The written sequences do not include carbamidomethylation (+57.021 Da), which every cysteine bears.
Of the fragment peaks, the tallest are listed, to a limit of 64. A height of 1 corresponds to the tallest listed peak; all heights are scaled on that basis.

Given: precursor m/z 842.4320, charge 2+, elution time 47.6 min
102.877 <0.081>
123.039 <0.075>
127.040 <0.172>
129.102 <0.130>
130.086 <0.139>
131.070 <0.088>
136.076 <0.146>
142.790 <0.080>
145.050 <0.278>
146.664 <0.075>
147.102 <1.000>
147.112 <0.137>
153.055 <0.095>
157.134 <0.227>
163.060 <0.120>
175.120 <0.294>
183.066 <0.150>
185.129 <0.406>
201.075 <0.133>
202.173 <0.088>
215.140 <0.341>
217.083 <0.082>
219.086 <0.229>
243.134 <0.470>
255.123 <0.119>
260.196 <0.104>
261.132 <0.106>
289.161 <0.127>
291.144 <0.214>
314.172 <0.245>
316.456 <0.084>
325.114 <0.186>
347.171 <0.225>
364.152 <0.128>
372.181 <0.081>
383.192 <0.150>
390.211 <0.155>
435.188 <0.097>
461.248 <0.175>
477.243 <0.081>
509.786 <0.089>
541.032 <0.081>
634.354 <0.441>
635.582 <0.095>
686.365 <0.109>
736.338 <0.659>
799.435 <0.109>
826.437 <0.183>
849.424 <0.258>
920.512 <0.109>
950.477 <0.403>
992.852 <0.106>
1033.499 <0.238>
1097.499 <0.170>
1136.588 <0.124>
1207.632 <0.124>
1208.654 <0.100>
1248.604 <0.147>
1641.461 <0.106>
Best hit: IAEYADTSAKPNYLK (prob. 99%)
Calculated monoisotopic mass: 1682.8516 Da
Precursor mass error: -1.2 ppm
Share of listed intensity explained: 26%
Neutral mass: 1682.849 Da
Stretches of unproven order: I1-A2, D6-T7, S8-K10, P11-Y13
Peak annotations:
102.877 <0.081> [?]
123.039 <0.075> [?]
127.040 <0.172> [?]
129.102 <0.130> [y1-18]
130.086 <0.139> [y1-17]
131.070 <0.088> [?]
136.076 <0.146> [immonium Y]
142.790 <0.080> [?]
145.050 <0.278> [?]
146.664 <0.075> [?]
147.102 <1.000> [?]
147.112 <0.137> [y1]
153.055 <0.095> [?]
157.134 <0.227> [a2]
163.060 <0.120> [?]
175.120 <0.294> [?]
183.066 <0.150> [?]
185.129 <0.406> [b2]
201.075 <0.133> [?]
202.173 <0.088> [?]
215.140 <0.341> [?]
217.083 <0.082> [?]
219.086 <0.229> [?]
243.134 <0.470> [?]
255.123 <0.119> [?]
260.196 <0.104> [y2]
261.132 <0.106> [?]
289.161 <0.127> [?]
291.144 <0.214> [?]
314.172 <0.245> [b3]
316.456 <0.084> [?]
325.114 <0.186> [?]
347.171 <0.225> [?]
364.152 <0.128> [int AEY]
372.181 <0.081> [?]
383.192 <0.150> [?]
390.211 <0.155> [?]
435.188 <0.097> [int AEYA]
461.248 <0.175> [?]
477.243 <0.081> [b4]
509.786 <0.089> [?]
541.032 <0.081> [?]
634.354 <0.441> [y5]
635.582 <0.095> [?]
686.365 <0.109> [?]
736.338 <0.659> [?]
799.435 <0.109> [?]
826.437 <0.183> [?]
849.424 <0.258> [?]
920.512 <0.109> [y8]
950.477 <0.403> [?]
992.852 <0.106> [?]
1033.499 <0.238> [b10-17]
1097.499 <0.170> [?]
1136.588 <0.124> [y10]
1207.632 <0.124> [y11]
1208.654 <0.100> [?]
1248.604 <0.147> [?]
1641.461 <0.106> [?]
Probable co-eluting peptide: LEESQM[Oxidation]TLGSMATNR (2+), giving y1 175.120, b2 243.134, y2 289.161, y3 390.211, y4 461.248, y7 736.338, y8 849.424, y10 1097.499

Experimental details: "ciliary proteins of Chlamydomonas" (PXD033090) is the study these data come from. The sample under study is from Chlamydomonas reinhardtii. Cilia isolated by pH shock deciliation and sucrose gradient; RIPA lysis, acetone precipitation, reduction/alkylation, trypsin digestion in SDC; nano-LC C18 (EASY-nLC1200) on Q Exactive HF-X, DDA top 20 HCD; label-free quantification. Recorded for this sample: strain: 21gr (CC-1690, mt+); genotype: wild type; material: cilia. The peptides come from proteins digested with trypsin. Frag. method: HCD.